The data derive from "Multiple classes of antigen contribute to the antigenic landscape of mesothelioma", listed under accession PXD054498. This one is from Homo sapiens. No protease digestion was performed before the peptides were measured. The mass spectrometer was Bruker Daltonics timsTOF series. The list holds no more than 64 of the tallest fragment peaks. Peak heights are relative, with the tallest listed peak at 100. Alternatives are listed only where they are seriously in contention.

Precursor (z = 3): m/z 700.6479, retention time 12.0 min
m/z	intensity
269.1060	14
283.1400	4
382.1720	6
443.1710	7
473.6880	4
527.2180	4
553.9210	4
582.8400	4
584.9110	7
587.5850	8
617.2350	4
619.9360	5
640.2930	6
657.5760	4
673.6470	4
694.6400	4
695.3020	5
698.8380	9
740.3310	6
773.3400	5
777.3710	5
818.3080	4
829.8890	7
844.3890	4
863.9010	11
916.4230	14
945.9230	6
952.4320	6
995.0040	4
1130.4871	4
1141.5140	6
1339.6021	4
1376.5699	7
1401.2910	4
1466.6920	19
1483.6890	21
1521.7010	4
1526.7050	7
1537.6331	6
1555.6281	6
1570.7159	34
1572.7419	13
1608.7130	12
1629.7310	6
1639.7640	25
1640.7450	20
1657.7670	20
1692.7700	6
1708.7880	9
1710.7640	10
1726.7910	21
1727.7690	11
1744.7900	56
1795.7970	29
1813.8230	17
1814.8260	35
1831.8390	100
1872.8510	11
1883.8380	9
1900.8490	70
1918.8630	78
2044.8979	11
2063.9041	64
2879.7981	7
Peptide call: YFAKPRNQGGYGGSSSSSSY
Chance of being right: 99%
Formula: C91H130N26O32 | Monoisotopic mass: 2098.9344 Da | Bonds covered: 10 of 19 | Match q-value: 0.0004 | Neutral mass: 2098.922 Da
Marked peaks: y2 269.1060, a2 283.1400, b3 382.1720, y4 443.1710, y6 617.2350, prec-H2O+++ 694.6400, b13++ 698.8380, b15-NH3++ 777.3710, y9 818.3080, b17-H2O++ 863.9010, b18++ 916.4230, b12 1339.6021, b14-NH3 1466.6920, b14 1483.6890, b15 1570.7159, b16-H2O 1639.7640, b16-NH3 1640.7450, b16 1657.7670, b17-H2O 1726.7910, b17-NH3 1727.7690, b17 1744.7900, b18-H2O 1813.8230, b18-NH3 1814.8260, b18 1831.8390, b19-H2O 1900.8490, b19 1918.8630